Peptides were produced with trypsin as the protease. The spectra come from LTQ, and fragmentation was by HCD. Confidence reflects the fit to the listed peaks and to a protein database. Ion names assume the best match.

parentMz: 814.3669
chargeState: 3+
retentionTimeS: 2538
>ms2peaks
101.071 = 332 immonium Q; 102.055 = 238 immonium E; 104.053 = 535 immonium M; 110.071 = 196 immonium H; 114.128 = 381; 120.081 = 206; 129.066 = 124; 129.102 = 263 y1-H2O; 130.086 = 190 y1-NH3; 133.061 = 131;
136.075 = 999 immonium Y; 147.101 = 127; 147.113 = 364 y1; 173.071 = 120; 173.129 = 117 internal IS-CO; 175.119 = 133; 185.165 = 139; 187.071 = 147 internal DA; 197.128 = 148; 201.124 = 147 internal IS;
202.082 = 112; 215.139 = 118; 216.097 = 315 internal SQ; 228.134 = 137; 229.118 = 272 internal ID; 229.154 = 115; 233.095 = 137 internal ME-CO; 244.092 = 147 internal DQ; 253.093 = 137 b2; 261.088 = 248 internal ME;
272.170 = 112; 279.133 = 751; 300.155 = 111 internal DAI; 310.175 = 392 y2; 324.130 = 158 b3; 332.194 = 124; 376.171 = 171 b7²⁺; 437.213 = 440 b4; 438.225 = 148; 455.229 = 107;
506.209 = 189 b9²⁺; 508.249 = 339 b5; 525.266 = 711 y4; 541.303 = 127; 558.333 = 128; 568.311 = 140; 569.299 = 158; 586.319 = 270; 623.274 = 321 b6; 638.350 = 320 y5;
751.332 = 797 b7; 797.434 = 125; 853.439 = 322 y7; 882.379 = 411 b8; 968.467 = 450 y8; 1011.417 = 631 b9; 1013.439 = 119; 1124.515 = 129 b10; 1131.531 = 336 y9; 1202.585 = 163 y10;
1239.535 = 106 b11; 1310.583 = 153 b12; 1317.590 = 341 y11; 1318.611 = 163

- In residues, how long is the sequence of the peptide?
  The peptide has 21 residues.

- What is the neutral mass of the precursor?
  2440.079 Da = 3 × (m/z − 1.00728).

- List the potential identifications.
  HDAIADQMEIDAYDSQISQYK
Confidence: 99%

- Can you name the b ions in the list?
  b2, b3, b4, b5, b6, b7, b8, b9, b10, b11 and b12.